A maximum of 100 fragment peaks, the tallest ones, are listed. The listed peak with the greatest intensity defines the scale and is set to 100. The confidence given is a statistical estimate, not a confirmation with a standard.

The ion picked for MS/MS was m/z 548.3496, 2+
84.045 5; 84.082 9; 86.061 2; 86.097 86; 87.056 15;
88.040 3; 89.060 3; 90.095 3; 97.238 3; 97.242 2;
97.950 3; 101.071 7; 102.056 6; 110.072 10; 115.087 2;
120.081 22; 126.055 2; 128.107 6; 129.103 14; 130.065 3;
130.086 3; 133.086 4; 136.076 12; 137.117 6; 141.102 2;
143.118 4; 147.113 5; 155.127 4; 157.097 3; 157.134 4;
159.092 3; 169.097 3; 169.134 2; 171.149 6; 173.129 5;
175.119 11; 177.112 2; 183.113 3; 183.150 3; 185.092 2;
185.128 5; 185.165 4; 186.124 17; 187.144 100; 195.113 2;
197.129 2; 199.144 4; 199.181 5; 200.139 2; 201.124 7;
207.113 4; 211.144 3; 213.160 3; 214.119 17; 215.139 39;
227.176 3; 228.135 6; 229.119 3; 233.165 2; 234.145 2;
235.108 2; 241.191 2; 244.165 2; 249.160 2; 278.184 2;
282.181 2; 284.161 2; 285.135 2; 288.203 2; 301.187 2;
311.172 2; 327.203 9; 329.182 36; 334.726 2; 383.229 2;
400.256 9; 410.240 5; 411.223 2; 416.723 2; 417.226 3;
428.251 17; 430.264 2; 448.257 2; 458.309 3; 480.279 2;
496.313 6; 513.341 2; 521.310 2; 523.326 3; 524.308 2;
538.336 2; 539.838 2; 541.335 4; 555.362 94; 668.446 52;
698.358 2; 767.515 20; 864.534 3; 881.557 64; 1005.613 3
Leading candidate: TLNVLPGLIR
ID confidence: 0.99
Other contenders: n/a
Mods: none
Molecular formula: C50H90N14O13
Calculated monoisotopic mass: 1094.6812 Da
Mass error: +3.2 ppm
Explained intensity: 73%
Bond coverage: 7 of 9
From protein: Protein misato (mst, O01939)
Measured neutral mass: 1094.685 Da
Order not fixed by the main ion series: T1-L2, G7-L8
Peak annotations:
  86.097 Imm-L/I
  87.056 Imm-N
  175.119 y1+
  183.150 int(LP-CO)
  185.165 int(VL-CO)
  186.124 int(NV-CO)
  187.144 a2+
  197.129 b2-H2O+
  199.181 int(LI-CO)
  200.139 int(LN-CO)
  211.144 int(LP)
  213.160 int(VL)
  214.119 int(NV)
  215.139 b2+
  227.176 int(LI)
  228.135 int(LN)
  278.184 y5++
  288.203 y2+
  301.187 a3+
  311.172 b3-H2O+
  327.203 int(LNV)
  329.182 b3+
  334.726 y6++
  400.256 a4+
  410.240 b4-H2O+
  411.223 b4-NH3+
  428.251 b4+
  458.309 y4+
  513.341 a5+
  523.326 b5-H2O+
  524.308 b5-NH3+
  538.336 y5-NH3+
  539.838 precursor-NH3++
  541.335 b5+
  555.362 y5+
  668.446 y6+
  767.515 y7+
  864.534 y8-NH3+
  881.557 y8+

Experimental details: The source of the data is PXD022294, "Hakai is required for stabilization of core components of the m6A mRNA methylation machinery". organism=Drosophila melanogaster. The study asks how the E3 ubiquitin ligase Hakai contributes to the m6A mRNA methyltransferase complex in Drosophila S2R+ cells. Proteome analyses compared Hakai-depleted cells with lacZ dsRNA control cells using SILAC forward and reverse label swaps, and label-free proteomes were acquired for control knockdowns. Proteolysis was carried out with trypsin. The spectra come from Q Exactive Plus, and fragmentation was by HCD.